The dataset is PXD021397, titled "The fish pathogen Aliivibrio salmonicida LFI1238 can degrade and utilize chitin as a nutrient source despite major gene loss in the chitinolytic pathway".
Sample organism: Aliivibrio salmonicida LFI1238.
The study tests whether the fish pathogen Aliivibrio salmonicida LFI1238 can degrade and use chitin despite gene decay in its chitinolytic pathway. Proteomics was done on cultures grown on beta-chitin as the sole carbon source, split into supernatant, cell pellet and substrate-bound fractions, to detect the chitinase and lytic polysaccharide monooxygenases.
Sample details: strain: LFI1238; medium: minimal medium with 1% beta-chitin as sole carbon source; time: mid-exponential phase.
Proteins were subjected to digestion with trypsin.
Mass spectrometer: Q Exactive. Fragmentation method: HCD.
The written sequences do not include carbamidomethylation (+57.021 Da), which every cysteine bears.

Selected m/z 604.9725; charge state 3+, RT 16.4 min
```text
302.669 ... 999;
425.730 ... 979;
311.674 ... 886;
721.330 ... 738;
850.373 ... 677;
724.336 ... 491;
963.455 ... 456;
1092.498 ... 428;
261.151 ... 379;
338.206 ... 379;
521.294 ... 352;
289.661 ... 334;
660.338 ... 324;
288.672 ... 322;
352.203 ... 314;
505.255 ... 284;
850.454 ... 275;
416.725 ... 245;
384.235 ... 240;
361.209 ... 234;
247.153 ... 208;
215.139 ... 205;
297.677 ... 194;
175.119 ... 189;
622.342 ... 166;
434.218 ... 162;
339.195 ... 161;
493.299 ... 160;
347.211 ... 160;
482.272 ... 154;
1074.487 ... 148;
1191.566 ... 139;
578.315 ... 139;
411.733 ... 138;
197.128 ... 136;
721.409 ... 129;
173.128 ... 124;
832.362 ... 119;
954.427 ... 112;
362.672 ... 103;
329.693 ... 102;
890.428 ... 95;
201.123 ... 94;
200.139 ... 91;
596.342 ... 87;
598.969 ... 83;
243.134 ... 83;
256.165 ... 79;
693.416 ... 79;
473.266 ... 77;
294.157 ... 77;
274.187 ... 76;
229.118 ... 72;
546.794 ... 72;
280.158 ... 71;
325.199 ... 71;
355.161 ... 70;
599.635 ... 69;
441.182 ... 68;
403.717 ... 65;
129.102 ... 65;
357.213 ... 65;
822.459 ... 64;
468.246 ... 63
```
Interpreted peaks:
173.128	internal-TV-CO
175.119	y1
201.123	internal-TV
215.139	internal-EL-CO
229.118	internal-VE
243.134	internal-EL
261.151	b4^2
274.187	y2
302.669	b5-H2O^2
311.674	b5^2
352.203	b6-H2O^2
361.209	b6^2
384.235	b3
416.725	b7-H2O^2
425.730	b7^2
434.218	y3
473.266	b8-H2O^2
482.272	b8^2
493.299	a4
505.255	y4
521.294	b4
546.794	b9^2
598.969	prec-H2O^3
622.342	b5
693.416	a6
721.330	y6
721.409	b6
822.459	a7
832.362	y7-H2O
850.373	y7
850.454	b7
963.455	y8
1074.487	y9-H2O
1092.498	y9
1191.566	y10
Match: RINHTVELEDTACVR
Confidence: 0.99
Modified residues: only the fixed ones | Molecular formula: C74H125N25O26S | Theoretical neutral mass: 1811.8948 Da | Intensity explained: 69% | Backbone bonds with an ion: 11 of 14 | Species: Aliivibrio salmonicida | Observed mass: 1811.896 Da | Residues the ladder does not order: R1-N3, D10-T11
Probably co-isolated: AAITEPSVM(ox)M(ox)K/2 at m/z 605.30, with b3 256.165, b4 357.213, y3 441.182, y6 724.336, y8 954.427